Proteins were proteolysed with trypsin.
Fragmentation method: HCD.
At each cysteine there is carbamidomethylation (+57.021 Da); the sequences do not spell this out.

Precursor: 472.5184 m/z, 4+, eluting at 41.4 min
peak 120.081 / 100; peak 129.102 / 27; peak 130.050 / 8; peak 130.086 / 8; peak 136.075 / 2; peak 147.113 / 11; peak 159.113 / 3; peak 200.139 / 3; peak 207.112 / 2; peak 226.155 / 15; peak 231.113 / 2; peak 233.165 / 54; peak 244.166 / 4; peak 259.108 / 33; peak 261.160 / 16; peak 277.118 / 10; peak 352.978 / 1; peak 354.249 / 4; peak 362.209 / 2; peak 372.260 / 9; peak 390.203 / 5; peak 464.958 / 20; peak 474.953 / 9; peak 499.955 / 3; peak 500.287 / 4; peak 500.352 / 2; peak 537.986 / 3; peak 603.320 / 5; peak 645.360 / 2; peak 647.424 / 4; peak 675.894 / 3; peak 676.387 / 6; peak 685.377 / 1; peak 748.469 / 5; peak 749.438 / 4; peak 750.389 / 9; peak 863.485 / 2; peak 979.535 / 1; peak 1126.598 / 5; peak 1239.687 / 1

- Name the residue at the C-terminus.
  Lysine (K).

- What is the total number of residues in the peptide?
  The peptide has 16 residues.

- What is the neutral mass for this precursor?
  The value is 1886.044 Da, the product of (m/z − 1.00728) and 4.

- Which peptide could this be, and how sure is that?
  [Acetyl]-SFLFGSRSSKTFKPKK, 98%

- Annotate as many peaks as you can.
    120.081 imm F
  233.165 int. FL-CO
  259.108 b2-H2O
  129.102 y1-H2O
  261.160 int. FL
  226.155 int. KP
  147.113 y1
  277.118 b2
  372.260 y3
  130.050 b1
  130.086 y1-NH3
  748.469 y6
  390.203 b3
  354.249 y3-H2O
  500.287 y13+++ M+1
  647.424 y5
  675.894 y12++
  499.955 y13+++
  362.209 a3
  500.352 y4

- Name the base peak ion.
  The annotation at m/z 120.081 is imm F, which stands for the immonium ion of phenylalanine.

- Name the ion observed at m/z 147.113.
  The peak at m/z 147.113 is assigned to y1, which represents the last residue (K), charge 1+.